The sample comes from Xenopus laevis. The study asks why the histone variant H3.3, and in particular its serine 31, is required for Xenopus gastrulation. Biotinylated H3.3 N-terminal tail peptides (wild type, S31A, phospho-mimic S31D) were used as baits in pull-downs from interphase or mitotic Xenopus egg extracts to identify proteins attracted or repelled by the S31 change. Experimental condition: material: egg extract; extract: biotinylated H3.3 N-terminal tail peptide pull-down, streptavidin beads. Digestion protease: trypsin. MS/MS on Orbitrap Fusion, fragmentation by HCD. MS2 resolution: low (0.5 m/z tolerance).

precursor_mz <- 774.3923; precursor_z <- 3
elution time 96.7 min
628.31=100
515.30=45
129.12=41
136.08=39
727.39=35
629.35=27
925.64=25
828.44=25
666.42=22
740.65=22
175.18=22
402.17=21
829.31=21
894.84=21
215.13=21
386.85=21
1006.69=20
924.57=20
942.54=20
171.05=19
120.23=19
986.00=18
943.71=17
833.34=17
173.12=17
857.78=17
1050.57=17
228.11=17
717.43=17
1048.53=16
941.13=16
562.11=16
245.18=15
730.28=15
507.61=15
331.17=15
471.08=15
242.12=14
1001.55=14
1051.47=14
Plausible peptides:
1) STQGDQIIEDEYNTVLIAVGR (fairly confident)
Chemical formula: C99H161N27O37; Monoisotopic mass: 2320.1547 Da
Assignments: 136.08 [Y immonium], 171.05 [b2-H2O], 175.18 [y1], 215.13 [y2-NH3], 245.18 [b5++], 331.17 [y3], 402.17 [y4], 471.08 [b5-H2O], 515.30 [y5], 628.31 [y6], 629.35 [y6 13C], 666.42 [y12-H2O++], 727.39 [y7], 730.28 [b7], 828.44 [y8], 894.84 [b16-H2O++], 924.57 [y9-H2O], 942.54 [y9]